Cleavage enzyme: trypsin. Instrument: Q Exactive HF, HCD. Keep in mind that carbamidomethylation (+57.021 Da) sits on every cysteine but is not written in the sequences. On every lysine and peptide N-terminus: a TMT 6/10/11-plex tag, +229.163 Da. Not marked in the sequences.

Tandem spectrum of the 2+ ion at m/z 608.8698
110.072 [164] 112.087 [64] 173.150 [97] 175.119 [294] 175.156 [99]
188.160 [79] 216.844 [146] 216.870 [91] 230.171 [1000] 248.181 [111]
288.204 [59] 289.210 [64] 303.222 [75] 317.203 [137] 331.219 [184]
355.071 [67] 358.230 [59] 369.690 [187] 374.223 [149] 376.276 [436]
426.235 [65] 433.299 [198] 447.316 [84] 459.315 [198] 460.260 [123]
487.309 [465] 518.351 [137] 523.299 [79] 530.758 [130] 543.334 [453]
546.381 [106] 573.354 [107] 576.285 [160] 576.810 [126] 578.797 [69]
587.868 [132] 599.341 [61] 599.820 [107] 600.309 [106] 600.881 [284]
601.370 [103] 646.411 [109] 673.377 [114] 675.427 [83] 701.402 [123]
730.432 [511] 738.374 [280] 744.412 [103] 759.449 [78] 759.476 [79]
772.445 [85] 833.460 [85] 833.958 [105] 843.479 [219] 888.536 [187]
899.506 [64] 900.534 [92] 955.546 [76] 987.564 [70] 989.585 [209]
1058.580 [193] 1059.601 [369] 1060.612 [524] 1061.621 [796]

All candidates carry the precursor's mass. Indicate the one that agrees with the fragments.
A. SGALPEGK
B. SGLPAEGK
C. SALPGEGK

B, which is SGLPAEGK. Count of matched b and y ions: 5 for A, 7 for B and 4 for C.

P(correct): 0.99
Assignments: 230.171: whole tag, 289.210: a1, 317.203: b1, 374.223: b2, 376.276: y1, 433.299: y2, 459.315: a3, 487.309: b3, 730.432: y5, 900.534: y7